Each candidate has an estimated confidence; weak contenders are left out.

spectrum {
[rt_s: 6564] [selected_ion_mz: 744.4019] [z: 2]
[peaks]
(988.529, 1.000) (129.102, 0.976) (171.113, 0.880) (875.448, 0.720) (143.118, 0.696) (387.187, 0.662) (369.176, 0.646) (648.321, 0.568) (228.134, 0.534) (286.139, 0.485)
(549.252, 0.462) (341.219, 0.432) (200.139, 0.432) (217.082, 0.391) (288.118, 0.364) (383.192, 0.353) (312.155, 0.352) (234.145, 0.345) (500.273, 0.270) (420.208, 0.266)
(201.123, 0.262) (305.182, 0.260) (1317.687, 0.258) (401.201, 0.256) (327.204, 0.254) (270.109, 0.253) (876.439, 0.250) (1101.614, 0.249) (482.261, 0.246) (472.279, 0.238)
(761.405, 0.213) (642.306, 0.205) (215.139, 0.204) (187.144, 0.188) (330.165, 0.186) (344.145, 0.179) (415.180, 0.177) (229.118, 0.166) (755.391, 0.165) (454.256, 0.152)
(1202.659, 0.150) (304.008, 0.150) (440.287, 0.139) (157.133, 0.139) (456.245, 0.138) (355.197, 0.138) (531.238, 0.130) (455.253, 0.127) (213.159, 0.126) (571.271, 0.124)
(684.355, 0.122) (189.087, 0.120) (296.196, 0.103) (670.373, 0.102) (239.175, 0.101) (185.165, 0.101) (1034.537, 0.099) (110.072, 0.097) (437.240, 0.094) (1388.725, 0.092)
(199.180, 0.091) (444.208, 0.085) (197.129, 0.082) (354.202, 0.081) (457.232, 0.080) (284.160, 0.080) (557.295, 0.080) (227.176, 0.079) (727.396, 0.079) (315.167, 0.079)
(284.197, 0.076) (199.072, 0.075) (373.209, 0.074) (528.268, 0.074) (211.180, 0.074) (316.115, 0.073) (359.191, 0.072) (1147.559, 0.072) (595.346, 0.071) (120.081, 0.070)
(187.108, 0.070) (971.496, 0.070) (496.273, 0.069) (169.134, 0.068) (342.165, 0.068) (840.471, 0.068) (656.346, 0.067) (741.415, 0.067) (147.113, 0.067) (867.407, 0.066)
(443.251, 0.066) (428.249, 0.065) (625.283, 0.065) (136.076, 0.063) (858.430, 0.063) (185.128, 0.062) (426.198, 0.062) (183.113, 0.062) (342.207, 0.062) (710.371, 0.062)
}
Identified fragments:
y2 +KS	234.145
y3 +A	305.182
y4 +D	420.208
y5 +E	549.252
y6 +V	648.321
y7 +I	761.405
y8 +N	875.448
y9 +I	988.529
y10 +I	1101.614
y11 +T	1202.659
y12 +N[Deamidated]	1317.687
y13 +A	1388.725
b2 +VA	171.113
b3 +N[Deamidated]	286.139
b4 +T	387.187
b5 +I	500.273
b7 +IN	727.396
y5-H2O	531.238
y9-NH3	971.496
b4-H2O	369.176
b5-H2O	482.261
b6-H2O	595.346
b7-NH3	710.371
a2	143.118
a4	359.191
a5	472.279
internal IV-CO	185.165
internal TI-CO	187.144
internal N[Deamidated]T-CO	189.087
internal TI-H2O	197.129
internal N[Deamidated]T-H2O	199.072
internal II-CO	199.180
internal AK	200.139
internal VE-CO	201.123
internal IV	213.159
internal TI	215.139
internal N[Deamidated]T	217.082
internal II	227.176
internal IN	228.134
internal VE	229.118
internal AN[Deamidated]T-H2O	270.109
internal AN[Deamidated]T	288.118
internal N[Deamidated]TI-H2O	312.155
internal DAK	315.167
internal EDA	316.115
internal NIV	327.204
internal N[Deamidated]TI	330.165
internal IIN	341.219
internal VED	344.145
internal AN[Deamidated]TI	401.201
internal VEDA	415.180
internal INIV	440.287
internal N[Deamidated]TII	443.251
internal EDAK	444.208
internal NIVE	456.245
internal IVED	457.232
Candidate: VAN[Deamidated]TIINIVEDAKS
Posterior probability: 99%
Modified residues: deamidation on N3
Formula: C64H110N16O24
Mass error: +0.9 ppm
Intensity explained: 74%
Bond coverage: 12 of 13
Residues whose order the peaks leave open: K13-S14

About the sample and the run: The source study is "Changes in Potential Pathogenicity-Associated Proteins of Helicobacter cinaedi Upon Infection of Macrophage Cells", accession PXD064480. Organism(s): Helicobacter cinaedi CCUG 18818 = ATCC BAA-847. Sample details: strain: ATCC BAA-847. The protein sample was treated with trypsin for digestion. Instrument | Q Exactive HF.